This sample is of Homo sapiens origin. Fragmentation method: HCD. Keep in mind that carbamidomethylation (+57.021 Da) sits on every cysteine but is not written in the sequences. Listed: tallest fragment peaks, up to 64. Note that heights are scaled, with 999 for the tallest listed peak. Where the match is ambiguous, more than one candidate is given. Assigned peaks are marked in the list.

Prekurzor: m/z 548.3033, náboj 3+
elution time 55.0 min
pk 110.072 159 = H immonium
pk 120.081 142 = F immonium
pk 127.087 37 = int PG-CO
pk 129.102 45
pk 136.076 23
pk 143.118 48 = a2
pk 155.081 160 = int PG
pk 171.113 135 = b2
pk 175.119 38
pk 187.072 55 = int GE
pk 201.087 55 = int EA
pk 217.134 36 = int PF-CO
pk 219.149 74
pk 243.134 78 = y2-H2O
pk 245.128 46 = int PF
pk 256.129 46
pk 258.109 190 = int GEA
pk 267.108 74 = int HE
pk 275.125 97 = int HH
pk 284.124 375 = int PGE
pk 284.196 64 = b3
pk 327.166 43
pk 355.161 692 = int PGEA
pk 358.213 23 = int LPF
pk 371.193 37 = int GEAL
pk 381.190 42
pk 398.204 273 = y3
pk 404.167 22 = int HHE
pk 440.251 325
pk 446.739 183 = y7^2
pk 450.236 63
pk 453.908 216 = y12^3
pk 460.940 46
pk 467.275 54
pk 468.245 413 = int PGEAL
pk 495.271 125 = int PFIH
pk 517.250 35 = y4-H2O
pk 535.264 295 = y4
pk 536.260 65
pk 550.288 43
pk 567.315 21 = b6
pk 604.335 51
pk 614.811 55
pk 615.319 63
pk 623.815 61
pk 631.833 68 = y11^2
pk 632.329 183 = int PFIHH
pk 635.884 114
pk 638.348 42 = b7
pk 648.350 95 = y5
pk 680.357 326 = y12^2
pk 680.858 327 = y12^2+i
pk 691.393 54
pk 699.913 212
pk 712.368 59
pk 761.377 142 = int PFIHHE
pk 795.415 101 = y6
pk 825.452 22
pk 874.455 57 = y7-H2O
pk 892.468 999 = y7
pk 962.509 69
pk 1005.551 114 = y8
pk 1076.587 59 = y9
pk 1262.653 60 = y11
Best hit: LGIPGEALPFIHHEL
Probability correct: 99%
Close rivals: none found
PTMs: none | Precursor error: +0.1 ppm | Intensity explained: 80% | Cleavages seen: 10 of 14 | Protein match: Oxidative stress-induced growth inhibitor 1 (OSGIN1, Q9UJX0) | Position in protein: 255-269 | Organism: Homo sapiens | Neutral mass: 1641.888 Da